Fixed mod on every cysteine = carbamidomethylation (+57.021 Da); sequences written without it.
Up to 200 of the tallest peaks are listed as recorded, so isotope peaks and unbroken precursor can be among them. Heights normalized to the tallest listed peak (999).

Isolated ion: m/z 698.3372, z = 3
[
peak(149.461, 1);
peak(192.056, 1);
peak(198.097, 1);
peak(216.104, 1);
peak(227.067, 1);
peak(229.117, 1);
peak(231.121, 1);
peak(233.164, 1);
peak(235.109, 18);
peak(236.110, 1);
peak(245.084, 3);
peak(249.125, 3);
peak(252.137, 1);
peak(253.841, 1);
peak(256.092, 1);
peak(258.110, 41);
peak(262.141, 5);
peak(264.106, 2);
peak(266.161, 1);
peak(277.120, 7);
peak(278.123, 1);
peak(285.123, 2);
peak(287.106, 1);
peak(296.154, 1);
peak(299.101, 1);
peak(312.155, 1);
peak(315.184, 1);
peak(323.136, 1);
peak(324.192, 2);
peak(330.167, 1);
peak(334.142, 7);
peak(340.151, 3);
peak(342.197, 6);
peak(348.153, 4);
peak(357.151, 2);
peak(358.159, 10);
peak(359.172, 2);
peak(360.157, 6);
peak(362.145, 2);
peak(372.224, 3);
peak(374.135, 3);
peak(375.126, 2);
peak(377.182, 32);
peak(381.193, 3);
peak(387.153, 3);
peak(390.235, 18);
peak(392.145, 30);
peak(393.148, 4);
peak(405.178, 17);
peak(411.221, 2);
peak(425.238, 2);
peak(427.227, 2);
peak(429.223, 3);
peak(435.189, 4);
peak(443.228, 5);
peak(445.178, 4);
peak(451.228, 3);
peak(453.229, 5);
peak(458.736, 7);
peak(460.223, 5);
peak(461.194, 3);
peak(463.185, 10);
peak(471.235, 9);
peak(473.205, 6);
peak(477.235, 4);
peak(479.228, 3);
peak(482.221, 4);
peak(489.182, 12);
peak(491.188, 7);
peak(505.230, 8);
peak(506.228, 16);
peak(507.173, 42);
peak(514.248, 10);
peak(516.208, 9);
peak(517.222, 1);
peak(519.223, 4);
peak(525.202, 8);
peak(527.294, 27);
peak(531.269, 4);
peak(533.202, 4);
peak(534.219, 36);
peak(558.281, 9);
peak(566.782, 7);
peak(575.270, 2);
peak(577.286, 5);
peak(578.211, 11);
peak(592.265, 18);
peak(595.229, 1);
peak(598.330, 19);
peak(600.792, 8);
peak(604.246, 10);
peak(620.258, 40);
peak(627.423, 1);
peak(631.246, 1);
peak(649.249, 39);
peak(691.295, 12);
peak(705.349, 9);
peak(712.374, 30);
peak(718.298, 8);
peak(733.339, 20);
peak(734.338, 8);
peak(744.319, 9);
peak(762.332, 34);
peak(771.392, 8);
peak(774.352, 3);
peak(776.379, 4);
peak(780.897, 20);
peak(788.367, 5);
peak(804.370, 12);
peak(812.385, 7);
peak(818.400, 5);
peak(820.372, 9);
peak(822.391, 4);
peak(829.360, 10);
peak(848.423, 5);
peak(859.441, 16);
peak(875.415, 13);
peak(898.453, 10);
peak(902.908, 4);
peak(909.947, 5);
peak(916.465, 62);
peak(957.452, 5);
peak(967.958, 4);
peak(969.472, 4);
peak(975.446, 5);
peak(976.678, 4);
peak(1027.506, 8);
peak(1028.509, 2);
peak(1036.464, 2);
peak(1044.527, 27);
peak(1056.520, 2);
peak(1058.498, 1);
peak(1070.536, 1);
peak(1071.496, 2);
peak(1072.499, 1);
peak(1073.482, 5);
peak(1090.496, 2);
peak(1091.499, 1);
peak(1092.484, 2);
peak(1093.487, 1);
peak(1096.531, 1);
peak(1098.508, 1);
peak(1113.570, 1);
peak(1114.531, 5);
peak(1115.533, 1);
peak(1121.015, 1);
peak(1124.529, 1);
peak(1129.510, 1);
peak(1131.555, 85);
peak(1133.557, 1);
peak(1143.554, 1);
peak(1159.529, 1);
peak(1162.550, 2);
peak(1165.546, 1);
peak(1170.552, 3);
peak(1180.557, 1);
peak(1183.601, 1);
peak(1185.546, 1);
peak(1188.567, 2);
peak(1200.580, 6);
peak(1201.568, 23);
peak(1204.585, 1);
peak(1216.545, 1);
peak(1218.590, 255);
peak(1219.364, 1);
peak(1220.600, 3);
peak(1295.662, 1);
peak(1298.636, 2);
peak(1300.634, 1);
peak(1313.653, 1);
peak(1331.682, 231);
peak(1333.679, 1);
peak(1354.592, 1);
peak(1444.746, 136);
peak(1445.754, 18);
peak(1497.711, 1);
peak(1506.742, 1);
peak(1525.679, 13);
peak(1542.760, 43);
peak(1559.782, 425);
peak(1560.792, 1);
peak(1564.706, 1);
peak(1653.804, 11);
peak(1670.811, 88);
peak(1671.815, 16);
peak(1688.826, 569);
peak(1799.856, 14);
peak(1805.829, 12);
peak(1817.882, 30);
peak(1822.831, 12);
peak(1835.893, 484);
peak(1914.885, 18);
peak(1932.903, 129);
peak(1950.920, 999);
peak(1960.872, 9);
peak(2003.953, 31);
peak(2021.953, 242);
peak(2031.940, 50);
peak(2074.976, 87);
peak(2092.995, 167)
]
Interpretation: AADFEDLLSSQGFNAHKDK (99%)
Mods: none
Chemical formula: C91H137N25O32
Backbone bonds with an ion: 17 of 18
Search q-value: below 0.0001
Source protein: Auxilin (Dnajc6, Q80TZ3)
Location: 804-822
Species: Mus musculus
Observed mass: 2091.990 Da
Identified fragments: 229.12 [internal DL]; 249.13 [internal FE-28]; 258.11 [b3]; 262.14 [y2]; 266.16 [internal HK]; 277.12 [internal FE]; 278.12 [internal FE isotope]; 334.14 [internal ADF]; 340.15 [internal EDL-18]; 358.16 [internal EDL]; 372.22 [y3-18]; 374.14 [internal DFE-18]; 377.18 [a4]; 390.24 [y3]; 392.15 [internal DFE]; 393.15 [internal DFE isotope]; 405.18 [b4]; 458.74 [y8^2]; 463.19 [internal ADFE]; 505.23 [internal FEDL]; 506.23 [a5]; 507.17 [internal DFED]; 514.25 [y9-17^2]; 516.21 [b5-18]; 527.29 [y4]; 534.22 [b5]; 598.33 [y5]; 600.79 [y11-18^2]; 649.25 [b6]; 712.37 [y6]; 734.34 [a7]; 744.32 [b7-18]; 762.33 [b7]; 771.39 [y14-18^2]; 859.44 [y7]; 875.42 [b8]; 898.45 [y8-18]; 916.47 [y8]; 1027.51 [y9-17]; 1028.51 [y9-17 isotope]; 1044.53 [y9]; 1114.53 [y10-17]; 1115.53 [y10-17 isotope]; 1131.56 [y10]; 1159.53 [b11-18]; 1200.58 [y11-18]; 1201.57 [y11-17]; 1216.55 [b12-18]; 1218.59 [y11]; 1313.65 [y12-18]; 1331.68 [y12]; 1444.75 [y13]; 1445.75 [y13 isotope]; 1542.76 [y14-17]; 1559.78 [y14]; 1560.79 [y14 isotope]; 1670.81 [y15-18]; 1671.82 [y15-18 isotope]; 1688.83 [y15]; 1817.88 [y16-18]; 1835.89 [y16]; 1932.90 [y17-18]; 1950.92 [y17]; 2003.95 [y18-18]; 2021.95 [y18]; 2093.00 [prec]

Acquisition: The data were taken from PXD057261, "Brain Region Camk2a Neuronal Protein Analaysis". Species of origin: Mus musculus. Recorded for this sample: extract: BONCAT-labelled protein enrichment (DBCO beads). For digestion, trypsin was used. Instrument: timsTOF Pro.